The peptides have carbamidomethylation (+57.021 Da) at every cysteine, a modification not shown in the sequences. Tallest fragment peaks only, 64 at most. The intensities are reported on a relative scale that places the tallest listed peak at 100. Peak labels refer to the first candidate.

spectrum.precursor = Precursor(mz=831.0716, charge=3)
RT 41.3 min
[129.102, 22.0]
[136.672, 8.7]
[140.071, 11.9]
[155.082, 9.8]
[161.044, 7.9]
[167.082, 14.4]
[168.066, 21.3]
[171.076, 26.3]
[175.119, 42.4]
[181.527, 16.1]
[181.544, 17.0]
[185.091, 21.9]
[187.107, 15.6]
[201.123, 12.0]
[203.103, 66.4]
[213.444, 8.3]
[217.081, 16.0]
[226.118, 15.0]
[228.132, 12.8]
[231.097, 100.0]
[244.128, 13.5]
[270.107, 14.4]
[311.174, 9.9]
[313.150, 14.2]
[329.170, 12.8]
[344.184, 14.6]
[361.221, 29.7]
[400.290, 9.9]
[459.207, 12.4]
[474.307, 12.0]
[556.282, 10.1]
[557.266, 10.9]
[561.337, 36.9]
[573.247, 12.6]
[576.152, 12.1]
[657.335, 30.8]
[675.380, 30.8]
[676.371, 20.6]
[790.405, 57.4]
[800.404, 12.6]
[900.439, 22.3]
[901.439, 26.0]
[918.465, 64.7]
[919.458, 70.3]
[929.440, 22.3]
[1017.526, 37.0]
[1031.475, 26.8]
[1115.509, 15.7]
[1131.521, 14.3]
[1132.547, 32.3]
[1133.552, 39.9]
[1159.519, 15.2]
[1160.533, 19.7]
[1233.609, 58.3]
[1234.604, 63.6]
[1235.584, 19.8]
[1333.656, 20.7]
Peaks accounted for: 167.082 is int. PS-H2O | 175.119 is y(1) | 185.091 is int. PS | 187.107 is int. SV | 201.123 is int. VT | 203.103 is a(2) | 217.081 is int. SQ[+0.9840] | 231.097 is b(2) | 244.128 is int. DK | 344.184 is b(3) | 361.221 is y(3) | 459.207 is b(4) | 474.307 is y(4) | 561.337 is y(5) | 675.380 is y(6) | 790.405 is y(7) | 900.439 is b(8) | 901.439 is y(8)-NH3 | 918.465 is y(8) | 1017.526 is y(9) | 1031.475 is b(9) | 1132.547 is y(10) | 1133.552 is y(10) iso1 | 1159.519 is b(10) | 1233.609 is y(11) | 1234.604 is y(11) iso1
Sequence: TEIDKPSQ[+0.9840]MQVTDVQDNSISVR
Confidence: 0.90
PTMs: deamidation on Q8
Monoisotopic mass: 2490.1908 Da
Precursor mass error: +0.9 ppm
Matched intensity: 62%
Backbone bonds with an ion: 16 of 21
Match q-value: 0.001
Protein: Fibronectin (Fn1, P11276)

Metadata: The sample analysed here came from Mus musculus. Recorded for this sample: material: liver extracellular matrix scaffold; genotype: wild type (Mfap2+/+ littermate); treatment: carbon tetrachloride (CCl4) injection; time: 8 weeks of CCl4; extract: decellularized insoluble matrix, in-solution digest. Protein cleavage by trypsin. Fragmentation by HCD; spectra measured on LTQ Orbitrap Elite.